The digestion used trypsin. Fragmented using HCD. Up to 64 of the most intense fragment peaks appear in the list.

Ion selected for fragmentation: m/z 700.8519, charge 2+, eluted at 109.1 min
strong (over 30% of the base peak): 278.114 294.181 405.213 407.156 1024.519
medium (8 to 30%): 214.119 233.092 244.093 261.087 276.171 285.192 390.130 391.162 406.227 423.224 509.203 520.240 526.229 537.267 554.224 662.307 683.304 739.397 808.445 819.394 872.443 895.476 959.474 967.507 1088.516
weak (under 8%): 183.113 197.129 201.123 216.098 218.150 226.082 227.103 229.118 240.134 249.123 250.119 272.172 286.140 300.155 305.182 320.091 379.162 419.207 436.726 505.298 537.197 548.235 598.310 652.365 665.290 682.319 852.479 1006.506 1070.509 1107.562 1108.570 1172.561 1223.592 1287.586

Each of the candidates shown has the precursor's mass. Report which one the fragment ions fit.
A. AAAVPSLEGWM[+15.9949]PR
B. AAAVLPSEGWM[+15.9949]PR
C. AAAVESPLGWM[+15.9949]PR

C
The number of matched b and y ions is 6 for A, 6 for B and 9 for C.

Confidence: 99%
Marked peaks:
ion	m/z
y9-64	1024.52
y7-64	808.45
b3	214.12
y7	872.44
y8-64	895.48
b8	739.40
y9	1088.52
y8	959.47
y5	662.31
y2	272.17
y7^2+	436.73
y5-64	598.31
y9-18	1070.51
y3	419.21
Likely co-fragmented peptide: INGM[+15.9949]DISFVTSAK/2 at m/z 699.85, with y2 218.15, y3 305.18, y4 406.23, y5 505.30, y6 652.37, y8 852.48, y9 967.51